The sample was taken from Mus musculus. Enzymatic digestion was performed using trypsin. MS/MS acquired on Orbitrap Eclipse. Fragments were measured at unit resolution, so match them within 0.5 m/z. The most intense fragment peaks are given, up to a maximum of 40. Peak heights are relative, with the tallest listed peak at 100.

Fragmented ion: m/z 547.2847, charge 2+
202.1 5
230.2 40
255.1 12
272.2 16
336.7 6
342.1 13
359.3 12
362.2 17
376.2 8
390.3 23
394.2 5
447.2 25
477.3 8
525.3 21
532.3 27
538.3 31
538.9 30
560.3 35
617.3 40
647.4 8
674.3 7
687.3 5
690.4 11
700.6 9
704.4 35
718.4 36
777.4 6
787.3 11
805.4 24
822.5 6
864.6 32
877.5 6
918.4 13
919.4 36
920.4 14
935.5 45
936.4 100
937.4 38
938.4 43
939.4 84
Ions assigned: 376.2 [y(3) +SNR], 477.3 [y(4) +T], 647.4 [y(6) +LG], 704.4 [y(7) +G], 390.3 [b(1) +(tmt)-C(cam)], 447.2 [b(2) +G], 560.3 [b(3) +L], 617.3 [b(4) +G], 718.4 [b(5) +T], 805.4 [b(6) +S], 919.4 [b(7) +N], 272.2 [y(2)-NH3], 687.3 [y(7)-NH3], 787.3 [b(6)-H2O], 362.2 [a(1)], 532.3 [a(3)], 690.4 [a(5)], 777.4 [a(6)], 538.3 [precursor-H2O²⁺], 920.4 [b(7)+i]
Putative peptide: (tmt)-C(cam)GLGTSNR - 0.99
Modified residues: a TMT 6/10/11-plex tag on the N-terminus and carbamidomethylation on C1
Molecular formula: C40[13C]4H77N14[15N]O15S
Calculated mass: 1092.5549 Da
Neutral mass: 1092.555 Da
Residues whose order the peaks leave open: none